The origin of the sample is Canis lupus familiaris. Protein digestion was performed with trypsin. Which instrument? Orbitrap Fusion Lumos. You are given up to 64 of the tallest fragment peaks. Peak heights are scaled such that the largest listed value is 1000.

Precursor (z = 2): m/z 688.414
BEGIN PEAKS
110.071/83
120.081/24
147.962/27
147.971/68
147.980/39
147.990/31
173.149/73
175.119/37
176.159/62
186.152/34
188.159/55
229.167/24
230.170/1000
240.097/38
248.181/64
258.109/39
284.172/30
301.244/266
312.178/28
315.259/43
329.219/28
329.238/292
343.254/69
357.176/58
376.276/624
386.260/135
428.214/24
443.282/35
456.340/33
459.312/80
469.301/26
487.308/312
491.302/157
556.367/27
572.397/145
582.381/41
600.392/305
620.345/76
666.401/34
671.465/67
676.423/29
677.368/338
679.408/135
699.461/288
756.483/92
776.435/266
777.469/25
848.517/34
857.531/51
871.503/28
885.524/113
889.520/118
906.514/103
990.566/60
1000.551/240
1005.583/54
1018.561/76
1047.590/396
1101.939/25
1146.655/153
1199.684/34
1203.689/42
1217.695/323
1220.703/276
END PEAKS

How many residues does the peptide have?
Residues: 9.

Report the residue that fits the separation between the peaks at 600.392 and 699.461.
Measured gap 99.069 versus residue mass 99.068: a match to valine (V).

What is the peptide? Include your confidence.
(+229.16)-VGTLVGEDK(+229.16) (confidence 0.99)

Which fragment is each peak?
376.276 is y1, 491.302 is y2, 620.345 is y3, 677.368 is y4, 776.435 is y5, 889.520 is y6, 990.566 is y7, 1047.590 is y8, 329.238 is b1, 386.260 is b2, 487.308 is b3, 600.392 is b4, 699.461 is b5, 756.483 is b6, 885.524 is b7, 1000.551 is b8, 871.503 is y6-H2O, 469.301 is b3-H2O, 582.381 is b4-H2O, 301.244 is a1, 459.312 is a3, 572.397 is a4, 671.465 is a5, 857.531 is a7, 679.408 is p-H2O^2+, 230.170 is cleaved tag

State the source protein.
NADH dehydrogenase [ubiquinone] 1 alpha subcomplex subunit 12 (NDUFA12, A0A8C0NJ48), residues 35 to 43.

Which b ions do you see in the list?
b1, b2, b3, b4, b5, b6, b7 and b8.

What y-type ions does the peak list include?
y1, y2, y3, y4, y5, y6, y7 and y8.

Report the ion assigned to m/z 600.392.
Peak at m/z 600.392, assigned b4: the first 4 residues (VGTL), charge 1+.